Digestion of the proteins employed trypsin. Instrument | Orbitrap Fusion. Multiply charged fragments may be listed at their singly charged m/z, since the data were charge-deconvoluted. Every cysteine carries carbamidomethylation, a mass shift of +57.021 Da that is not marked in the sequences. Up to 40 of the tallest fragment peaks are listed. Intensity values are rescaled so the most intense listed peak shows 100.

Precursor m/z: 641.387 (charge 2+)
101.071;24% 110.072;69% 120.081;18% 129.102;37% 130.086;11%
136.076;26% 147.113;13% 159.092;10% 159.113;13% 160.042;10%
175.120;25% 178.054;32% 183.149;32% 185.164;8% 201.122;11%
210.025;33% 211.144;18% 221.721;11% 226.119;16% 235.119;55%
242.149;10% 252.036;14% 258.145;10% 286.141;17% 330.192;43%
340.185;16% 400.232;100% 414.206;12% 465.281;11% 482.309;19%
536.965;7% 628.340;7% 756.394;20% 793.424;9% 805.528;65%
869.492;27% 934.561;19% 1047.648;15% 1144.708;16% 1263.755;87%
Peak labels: [(110.07, "immonium H"), (175.12, "y1"), (235.12, "b2"), (330.19, "b3-H2O"), (340.19, "internal PIE"), (465.28, "y4-NH3"), (482.31, "y4"), (805.53, "y7"), (934.56, "y8"), (1047.65, "y9"), (1144.71, "y10")]
Likeliest peptide: HPIEPIIPPLR
Confidence in the match: secure, 99%
Runners-up: none in contention
Elemental formula: C61H100N16O14; Calculated monoisotopic mass: 1280.7605 Da; Bonds covered: 6 of 10; Observed mass: 1280.759 Da; Order not shown by the fragments: P5-I7, P8-L10